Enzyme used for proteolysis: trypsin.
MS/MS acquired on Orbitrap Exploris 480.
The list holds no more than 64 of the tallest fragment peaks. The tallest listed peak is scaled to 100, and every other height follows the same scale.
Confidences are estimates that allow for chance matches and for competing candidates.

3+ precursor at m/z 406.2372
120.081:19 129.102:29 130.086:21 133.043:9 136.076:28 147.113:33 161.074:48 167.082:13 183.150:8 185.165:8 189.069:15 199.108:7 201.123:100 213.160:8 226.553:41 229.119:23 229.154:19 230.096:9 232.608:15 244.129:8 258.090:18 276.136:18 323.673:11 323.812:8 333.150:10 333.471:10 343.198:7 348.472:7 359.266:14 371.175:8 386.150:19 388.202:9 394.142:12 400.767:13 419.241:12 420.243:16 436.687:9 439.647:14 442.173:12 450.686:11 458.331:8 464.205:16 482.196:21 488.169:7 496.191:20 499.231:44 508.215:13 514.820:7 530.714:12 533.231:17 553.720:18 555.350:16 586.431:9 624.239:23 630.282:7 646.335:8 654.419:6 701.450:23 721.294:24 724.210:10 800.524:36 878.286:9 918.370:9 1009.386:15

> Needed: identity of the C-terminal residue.
K, lysine.

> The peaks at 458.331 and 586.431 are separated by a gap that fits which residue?
A residue mass of 128.095, that of lysine (K), matches the observed gap of 128.100.

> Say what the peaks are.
[(129.102, "y1-H2O"), (130.086, "y1-NH3"), (147.113, "y1"), (161.074, "a2"), (189.069, "b2"), (229.154, "y2-NH3"), (343.198, "VDK internal"), (359.266, "y3"), (400.767, "y7(2+)"), (458.331, "y4"), (514.820, "y9(2+)"), (586.431, "y5"), (701.450, "y6"), (800.524, "y7")]

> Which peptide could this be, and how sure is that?
1. GMDIVDKVLVK (confidence 0.99)